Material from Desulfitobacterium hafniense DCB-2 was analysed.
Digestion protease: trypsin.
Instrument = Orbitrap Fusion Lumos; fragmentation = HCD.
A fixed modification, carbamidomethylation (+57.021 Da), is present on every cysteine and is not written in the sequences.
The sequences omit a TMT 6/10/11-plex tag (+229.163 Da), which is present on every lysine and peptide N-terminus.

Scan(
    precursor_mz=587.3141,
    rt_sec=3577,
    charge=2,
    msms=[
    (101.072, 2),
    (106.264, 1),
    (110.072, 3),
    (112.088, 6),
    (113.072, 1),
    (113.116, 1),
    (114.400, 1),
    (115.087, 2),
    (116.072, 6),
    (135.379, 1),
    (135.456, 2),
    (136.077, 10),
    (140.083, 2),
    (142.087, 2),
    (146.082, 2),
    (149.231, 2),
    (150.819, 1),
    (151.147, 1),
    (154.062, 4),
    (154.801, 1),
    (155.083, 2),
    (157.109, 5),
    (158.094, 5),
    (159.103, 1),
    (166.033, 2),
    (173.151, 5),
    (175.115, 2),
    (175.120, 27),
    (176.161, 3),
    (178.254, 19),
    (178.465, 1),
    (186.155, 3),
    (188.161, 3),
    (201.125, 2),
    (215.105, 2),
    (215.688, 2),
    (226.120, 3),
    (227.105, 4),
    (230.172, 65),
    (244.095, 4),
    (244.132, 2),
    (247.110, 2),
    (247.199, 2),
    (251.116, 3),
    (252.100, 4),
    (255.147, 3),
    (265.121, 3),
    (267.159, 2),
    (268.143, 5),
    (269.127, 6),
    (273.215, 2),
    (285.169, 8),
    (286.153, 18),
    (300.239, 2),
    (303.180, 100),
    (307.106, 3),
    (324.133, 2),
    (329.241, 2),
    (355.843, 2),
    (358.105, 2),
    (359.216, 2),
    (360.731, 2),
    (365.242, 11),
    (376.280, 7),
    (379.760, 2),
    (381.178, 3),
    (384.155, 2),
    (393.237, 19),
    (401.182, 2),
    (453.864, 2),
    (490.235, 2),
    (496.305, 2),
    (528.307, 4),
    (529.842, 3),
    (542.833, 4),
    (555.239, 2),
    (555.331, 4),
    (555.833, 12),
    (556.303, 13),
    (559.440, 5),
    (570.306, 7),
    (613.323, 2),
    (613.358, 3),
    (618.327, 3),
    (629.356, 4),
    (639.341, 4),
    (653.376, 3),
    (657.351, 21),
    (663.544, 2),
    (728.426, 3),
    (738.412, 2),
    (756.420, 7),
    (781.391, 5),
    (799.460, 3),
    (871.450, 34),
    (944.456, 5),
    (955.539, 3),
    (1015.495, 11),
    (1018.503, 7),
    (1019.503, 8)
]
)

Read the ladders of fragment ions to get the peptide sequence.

Precursor: m/z 587.3141; charge: 2+; neutral mass: 1172.614 Da.

In the y series, reading runs from the C-terminus and begins at water plus a proton (19.018):
y1 175.120: +156.102 = R
y2 303.180: +128.060 = Q
y? 618.327: +315.147 = a gap (residues unknown)
y? 781.391: +163.064 = Y
The last y ion falls 392.23 short of MH+, which corresponds to Y with the terminal +229.16

b series, reading in from the N-terminus, initial value a proton (1.007):
b1 393.237: +392.230 = Y with the terminal +229.16
b2 556.303: +163.066 = Y
b3 657.351: +101.048 = T
b4 756.420: +99.069 = V
b5 871.450: +115.030 = D
Last b -> MH+ - H2O (whole peptide): 284.16 = perhaps Q + R (order unknown)

The matched peptide reads YYTVDQR and has a calculated mass of 1172.603 Da.

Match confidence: confident
Assigned peaks:
175.120 → y1 +R
303.180 → y2 +Q
618.327 → y5 +TVD
781.391 → y6 +Y
393.237 → b1 +Y
556.303 → b2 +Y
657.351 → b3 +T
756.420 → b4 +V
871.450 → b5 +D
157.109 → y1-H2O
158.094 → y1-NH3
285.169 → y2-H2O
286.153 → y2-NH3
401.182 → y3-NH3
639.341 → b3-H2O
738.412 → b4-H2O
365.242 → a1
528.307 → a2
629.356 → a3
728.426 → a4
201.125 → internal TV
215.105 → internal VD
244.095 → internal DQ
247.110 → internal YT-H2O
265.121 → internal YT
101.072 → imm Q
112.088 → imm R-NH3
136.077 → imm Y
230.172 → tag ion